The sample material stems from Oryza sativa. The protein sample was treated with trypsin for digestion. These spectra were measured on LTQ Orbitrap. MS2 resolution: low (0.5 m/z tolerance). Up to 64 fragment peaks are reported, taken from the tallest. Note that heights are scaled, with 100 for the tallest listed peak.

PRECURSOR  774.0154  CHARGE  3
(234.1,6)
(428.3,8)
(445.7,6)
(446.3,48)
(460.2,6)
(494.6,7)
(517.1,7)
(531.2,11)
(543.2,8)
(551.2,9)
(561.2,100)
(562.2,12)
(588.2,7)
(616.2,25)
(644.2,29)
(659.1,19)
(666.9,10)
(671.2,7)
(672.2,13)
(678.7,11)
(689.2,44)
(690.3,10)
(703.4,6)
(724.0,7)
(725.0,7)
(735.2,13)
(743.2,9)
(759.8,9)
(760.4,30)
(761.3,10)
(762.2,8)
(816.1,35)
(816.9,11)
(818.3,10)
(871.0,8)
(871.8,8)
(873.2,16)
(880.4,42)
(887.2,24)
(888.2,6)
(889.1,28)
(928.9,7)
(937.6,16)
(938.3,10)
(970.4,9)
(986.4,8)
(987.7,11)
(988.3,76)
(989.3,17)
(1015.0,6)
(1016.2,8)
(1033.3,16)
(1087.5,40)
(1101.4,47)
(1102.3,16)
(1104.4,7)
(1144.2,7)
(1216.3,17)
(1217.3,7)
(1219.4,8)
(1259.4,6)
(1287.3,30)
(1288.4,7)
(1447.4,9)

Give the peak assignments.
234.1: y_2, 446.3: y_4, 561.2: y_5, 689.2: y_6, 760.4: y_7, 873.2: y_8, 1033.3: y_9, 1104.4: y_10, 1219.4: y_11, 666.9: y_12²⁺, 517.1: b_4, 616.2: b_5, 703.4: b_6, 818.3: b_7, 889.1: b_8, 988.3: b_9, 494.6: b_9²⁺, 1101.4: b_10, 551.2: b_10²⁺, 1216.3: b_11, 1287.3: b_12, 644.2: b_12²⁺, 1447.4: b_13, 724.0: b_13²⁺, 816.1: b_15²⁺, 880.4: b_16²⁺, 937.6: b_17²⁺, 986.4: b_18²⁺, 1087.5: b_20²⁺, 543.2: y_5-H2O, 671.2: y_6-H2O, 672.2: y_6-NH3, 1015.0: y_19-H2O²⁺, 970.4: b_9-H2O, 928.9: b_17-H2O²⁺, 588.2: a_5, 562.2: y_5 13C, 690.3: y_6 13C, 761.3: y_7 13C, 989.3: b_9 13C, 1102.3: b_10 13C, 1217.3: b_11 13C, 1288.4: b_12 13C

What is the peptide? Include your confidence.
LC(cam)DQVSDAVLDAC(cam)LAQDPDSK
Confidence: very strong, 99%
Competing matches: none close

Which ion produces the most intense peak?
Assignment for m/z 561.2: y_5, i.e. the last 5 residues (DPDSK), charge 1+.

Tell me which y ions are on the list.
y2, y4, y5, y6, y7, y8, y9, y10, y11 and y12.

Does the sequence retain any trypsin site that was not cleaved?
No, none.

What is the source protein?
S-adenosylmethionine synthase 2 (SAM2, P93438), residues 21 to 41 (not unique: other genes encoding it, 1).